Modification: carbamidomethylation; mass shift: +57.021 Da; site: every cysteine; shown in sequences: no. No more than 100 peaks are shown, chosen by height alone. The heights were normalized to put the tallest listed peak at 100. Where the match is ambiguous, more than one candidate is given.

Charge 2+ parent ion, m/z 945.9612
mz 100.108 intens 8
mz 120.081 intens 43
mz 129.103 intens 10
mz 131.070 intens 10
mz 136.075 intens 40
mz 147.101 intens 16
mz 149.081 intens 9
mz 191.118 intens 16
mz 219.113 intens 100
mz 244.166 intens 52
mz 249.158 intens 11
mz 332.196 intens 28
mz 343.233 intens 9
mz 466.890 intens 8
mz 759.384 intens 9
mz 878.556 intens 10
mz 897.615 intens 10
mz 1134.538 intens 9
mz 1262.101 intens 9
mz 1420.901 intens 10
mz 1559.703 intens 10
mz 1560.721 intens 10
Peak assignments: 244.166 = y(2) | 343.233 = y(3) | 759.384 = y(7) | 1559.703 = y(13) | 219.113 = b(2) | 332.196 = b(3) | 129.103 = y(1)-H2O | 191.118 = a(2) | 120.081 = immonium F | 136.075 = immonium Y
ID: FAIYDFDFLTAEDVPK
Probability: 0.90
Molecular formula: C91H127N17O27
Calculated monoisotopic mass: 1889.9087 Da
Precursor error: -0.5 ppm
Bond coverage: 5 of 15
Observed mass: 1889.908 Da
Order taken from the database: F1-A2, Y4-L9, T10-D13, P15-K16

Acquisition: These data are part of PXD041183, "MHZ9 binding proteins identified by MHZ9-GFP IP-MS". Sample species: Oryza sativa. The study identifies proteins that bind the rice protein MHZ9 by immunoprecipitation and mass spectrometry. Ethylene-treated etiolated seedlings expressing GFP-MHZ9 were to be compared with wild-type seedlings as negative control. Enzymatic digestion was performed using trypsin. The mass spectrometer was Q Exactive.